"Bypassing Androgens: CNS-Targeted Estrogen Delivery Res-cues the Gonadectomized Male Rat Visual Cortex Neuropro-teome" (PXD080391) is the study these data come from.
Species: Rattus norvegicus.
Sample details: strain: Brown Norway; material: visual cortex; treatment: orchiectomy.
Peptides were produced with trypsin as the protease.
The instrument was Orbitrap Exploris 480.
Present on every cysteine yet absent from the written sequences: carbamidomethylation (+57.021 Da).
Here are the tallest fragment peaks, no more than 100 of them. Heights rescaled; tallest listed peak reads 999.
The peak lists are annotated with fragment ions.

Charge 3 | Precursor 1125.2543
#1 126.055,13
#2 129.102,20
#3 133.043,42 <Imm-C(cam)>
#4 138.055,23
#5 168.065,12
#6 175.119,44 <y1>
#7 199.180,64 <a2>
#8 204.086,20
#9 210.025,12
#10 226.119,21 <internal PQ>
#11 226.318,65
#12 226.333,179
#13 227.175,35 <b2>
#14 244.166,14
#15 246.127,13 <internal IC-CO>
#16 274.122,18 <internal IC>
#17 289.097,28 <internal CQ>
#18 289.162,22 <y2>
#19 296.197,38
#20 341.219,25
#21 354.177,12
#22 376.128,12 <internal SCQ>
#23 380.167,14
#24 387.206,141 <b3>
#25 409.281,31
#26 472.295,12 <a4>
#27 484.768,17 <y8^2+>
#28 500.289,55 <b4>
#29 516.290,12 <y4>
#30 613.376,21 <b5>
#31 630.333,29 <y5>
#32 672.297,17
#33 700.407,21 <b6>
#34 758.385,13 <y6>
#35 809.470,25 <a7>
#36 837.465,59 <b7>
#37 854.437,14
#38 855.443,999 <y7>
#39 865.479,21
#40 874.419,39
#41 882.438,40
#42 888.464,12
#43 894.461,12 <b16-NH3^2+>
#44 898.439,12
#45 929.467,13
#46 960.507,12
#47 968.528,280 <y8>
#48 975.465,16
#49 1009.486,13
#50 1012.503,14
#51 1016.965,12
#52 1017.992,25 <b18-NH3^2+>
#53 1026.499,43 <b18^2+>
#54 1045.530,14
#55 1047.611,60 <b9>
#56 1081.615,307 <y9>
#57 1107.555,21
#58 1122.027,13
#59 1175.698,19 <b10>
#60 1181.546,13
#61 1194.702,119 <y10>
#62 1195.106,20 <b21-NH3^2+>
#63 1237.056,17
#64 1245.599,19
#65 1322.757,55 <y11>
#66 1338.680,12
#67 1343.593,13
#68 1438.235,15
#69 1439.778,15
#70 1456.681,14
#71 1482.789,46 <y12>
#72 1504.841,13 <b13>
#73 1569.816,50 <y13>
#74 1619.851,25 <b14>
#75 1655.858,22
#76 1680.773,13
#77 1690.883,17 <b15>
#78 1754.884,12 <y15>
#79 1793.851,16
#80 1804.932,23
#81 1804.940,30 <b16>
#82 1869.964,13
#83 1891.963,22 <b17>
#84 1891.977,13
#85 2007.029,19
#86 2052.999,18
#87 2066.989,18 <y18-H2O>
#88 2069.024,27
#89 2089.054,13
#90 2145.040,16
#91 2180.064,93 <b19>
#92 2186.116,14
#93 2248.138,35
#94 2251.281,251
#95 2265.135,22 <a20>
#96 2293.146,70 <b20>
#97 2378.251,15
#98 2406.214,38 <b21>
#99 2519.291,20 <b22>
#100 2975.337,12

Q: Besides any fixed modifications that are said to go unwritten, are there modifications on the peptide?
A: No, none to report.

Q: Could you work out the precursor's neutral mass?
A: Evaluating 3 × (m/z − 1.00728) gives 3372.741 Da.

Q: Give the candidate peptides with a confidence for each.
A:
  IICILSHPIKNTNDANSCQIIIPQNQVNR (0.99)

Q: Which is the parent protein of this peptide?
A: Rab GDP dissociation inhibitor alpha (Gdi1, P50398), residues 300 to 328.

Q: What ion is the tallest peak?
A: For m/z 855.443, the assignment is y7: the last 7 residues (PQNQVNR), charge 1+.